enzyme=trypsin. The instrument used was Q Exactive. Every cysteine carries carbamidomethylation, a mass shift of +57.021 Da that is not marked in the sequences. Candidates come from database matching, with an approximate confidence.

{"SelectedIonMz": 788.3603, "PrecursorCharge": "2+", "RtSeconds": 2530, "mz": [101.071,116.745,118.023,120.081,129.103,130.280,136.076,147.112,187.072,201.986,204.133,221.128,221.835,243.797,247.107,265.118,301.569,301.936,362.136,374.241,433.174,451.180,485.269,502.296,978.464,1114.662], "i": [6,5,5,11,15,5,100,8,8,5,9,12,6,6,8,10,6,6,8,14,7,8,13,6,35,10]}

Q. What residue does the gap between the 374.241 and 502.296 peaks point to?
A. Peak-to-peak difference 128.055; matches glutamine (Q), residue mass 128.059.

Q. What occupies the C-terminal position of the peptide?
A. The residue is lysine (K).

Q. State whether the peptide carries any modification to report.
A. No, none to report.

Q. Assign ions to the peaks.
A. 101.071 = immonium Q, 120.081 = immonium F, 129.103 = y1-H2O, 136.076 = immonium Y, 147.112 = y1, 187.072 = b2, 204.133 = y2, 247.107 = int. YT-H2O, 265.118 = int. YT, 374.241 = y4, 433.174 = b4-H2O, 451.180 = b4, 485.269 = y5-NH3, 502.296 = y5, 978.464 = y9

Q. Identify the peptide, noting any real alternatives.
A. ADYTFSCTQQGLGK 99%

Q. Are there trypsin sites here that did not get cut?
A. No site was missed.

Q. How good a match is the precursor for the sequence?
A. The mass error is +1.6 ppm, as the calculated m/z is 788.3590.

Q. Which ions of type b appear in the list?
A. b2 and b4.